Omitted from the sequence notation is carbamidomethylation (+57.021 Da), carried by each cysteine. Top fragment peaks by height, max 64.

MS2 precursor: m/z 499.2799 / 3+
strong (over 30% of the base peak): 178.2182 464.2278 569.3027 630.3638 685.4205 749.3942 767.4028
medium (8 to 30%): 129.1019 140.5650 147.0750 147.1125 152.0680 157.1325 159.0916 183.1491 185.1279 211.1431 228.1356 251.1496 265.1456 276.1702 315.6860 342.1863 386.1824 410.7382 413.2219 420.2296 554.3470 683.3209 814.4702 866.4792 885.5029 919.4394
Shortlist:
  LRPSDPTVPLMAAK 0.90
Error: -3.3 ppm
Bonds covered: 5 of 13
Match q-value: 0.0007
From protein: Tetratricopeptide repeat protein 7A (TTC7A, Q9ULT0)
Taxon: Homo sapiens
Residues the ladder does not order: L1-D5, P6-T7, P9-L10, M11-A13
Identified fragments:
129.1019: y1-H2O
147.1125: y1
183.1491: internal PL-CO
211.1431: internal PL
315.6860: y6²⁺
342.1863: internal PLM
413.2219: internal PLMA
420.2296: y4
569.3027: b5
630.3638: y6
749.3942: b7-H2O
767.4028: b7
866.4792: b8

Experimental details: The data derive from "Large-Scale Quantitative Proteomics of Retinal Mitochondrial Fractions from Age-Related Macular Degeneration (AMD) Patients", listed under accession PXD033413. Taxonomy: Homo sapiens. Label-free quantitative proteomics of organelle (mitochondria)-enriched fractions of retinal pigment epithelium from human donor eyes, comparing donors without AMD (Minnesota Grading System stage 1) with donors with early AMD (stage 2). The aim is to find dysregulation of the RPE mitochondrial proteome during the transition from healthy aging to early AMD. Proteins were proteolysed with trypsin. Mass spectrometer: Orbitrap Fusion Lumos.